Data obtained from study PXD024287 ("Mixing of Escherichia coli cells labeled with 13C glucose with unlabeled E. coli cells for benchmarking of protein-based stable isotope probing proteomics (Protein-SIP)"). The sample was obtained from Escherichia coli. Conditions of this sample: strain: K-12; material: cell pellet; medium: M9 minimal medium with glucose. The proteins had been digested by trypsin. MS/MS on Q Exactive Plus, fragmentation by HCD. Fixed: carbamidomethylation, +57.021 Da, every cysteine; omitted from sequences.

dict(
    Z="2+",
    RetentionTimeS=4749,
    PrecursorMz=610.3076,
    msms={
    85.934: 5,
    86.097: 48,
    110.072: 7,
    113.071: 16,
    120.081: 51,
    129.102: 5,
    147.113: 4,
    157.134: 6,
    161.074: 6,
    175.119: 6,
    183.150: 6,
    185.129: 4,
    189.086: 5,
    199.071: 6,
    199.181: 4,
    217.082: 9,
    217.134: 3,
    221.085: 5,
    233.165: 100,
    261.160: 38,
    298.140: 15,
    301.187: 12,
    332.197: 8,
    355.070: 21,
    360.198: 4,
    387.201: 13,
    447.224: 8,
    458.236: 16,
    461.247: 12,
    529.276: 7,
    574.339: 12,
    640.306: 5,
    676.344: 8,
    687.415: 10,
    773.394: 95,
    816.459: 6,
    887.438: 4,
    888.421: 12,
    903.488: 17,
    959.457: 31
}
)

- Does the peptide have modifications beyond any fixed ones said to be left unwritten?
  No.

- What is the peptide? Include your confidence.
  * FIADPFAPGER (secure, 99%)

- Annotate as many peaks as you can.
  imm(L/I) 86.10, imm(F) 120.08, int(IA-CO) 157.13, y1 175.12, int(IA) 185.13, a2 233.17, b2 261.16, b3 332.20, y7++ 387.20, b4 447.22, y4 458.24, y5 529.28, y6 676.34, y7 773.39, y8 888.42, y9 959.46
Likely co-fragmented peptide: DTVSELLTANR/2 at m/z 609.82, with b2 217.08, y3 360.20, y4 461.25, y6 687.42, y7 816.46, y8 903.49